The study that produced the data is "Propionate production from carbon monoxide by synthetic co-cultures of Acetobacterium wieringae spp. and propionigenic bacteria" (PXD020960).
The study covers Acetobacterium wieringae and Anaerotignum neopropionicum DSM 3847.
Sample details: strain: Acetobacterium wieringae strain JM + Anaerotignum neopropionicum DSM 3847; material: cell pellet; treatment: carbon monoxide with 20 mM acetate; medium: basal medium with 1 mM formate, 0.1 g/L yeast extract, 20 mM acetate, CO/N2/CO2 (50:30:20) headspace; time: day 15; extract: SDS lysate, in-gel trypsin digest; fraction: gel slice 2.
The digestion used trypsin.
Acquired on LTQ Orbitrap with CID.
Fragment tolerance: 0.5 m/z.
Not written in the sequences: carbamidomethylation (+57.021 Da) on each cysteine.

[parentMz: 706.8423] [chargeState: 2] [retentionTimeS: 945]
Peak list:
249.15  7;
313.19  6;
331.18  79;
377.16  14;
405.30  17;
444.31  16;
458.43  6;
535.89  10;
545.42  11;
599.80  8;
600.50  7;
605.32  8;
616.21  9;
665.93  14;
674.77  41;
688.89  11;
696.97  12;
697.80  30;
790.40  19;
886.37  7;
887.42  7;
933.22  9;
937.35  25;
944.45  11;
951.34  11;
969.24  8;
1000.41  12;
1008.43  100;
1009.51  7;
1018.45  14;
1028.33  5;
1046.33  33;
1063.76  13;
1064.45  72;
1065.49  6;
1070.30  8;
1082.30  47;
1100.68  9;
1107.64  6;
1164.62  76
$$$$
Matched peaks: [(249.15, "b(2)"), (313.19, "y(3)-18"), (331.18, "y(3)"), (377.16, "a(4)"), (405.30, "b(4)"), (444.31, "y(4)"), (458.43, "b(5)-18"), (545.42, "y(5)"), (605.32, "b(6)-18"), (616.21, "y(6)"), (697.80, "precursor-18^2"), (790.40, "y(8)"), (937.35, "y(9)"), (951.34, "b(10)-18"), (969.24, "b(10)"), (1008.43, "y(10)"), (1009.51, "y(10)+i"), (1064.45, "b(11)-18"), (1065.49, "b(11)-18+i"), (1082.30, "b(11)"), (1107.64, "y(11)"), (1164.62, "y(12)")]
Candidates:
  TM[Oxidation]GVAM[Oxidation]SSATLPSK, almost certain, 99%
Mods: oxidation on M2 and oxidation on M6; Mass error: +1.0 ppm; Residues the ladder does not order: T1-M2, P12-K14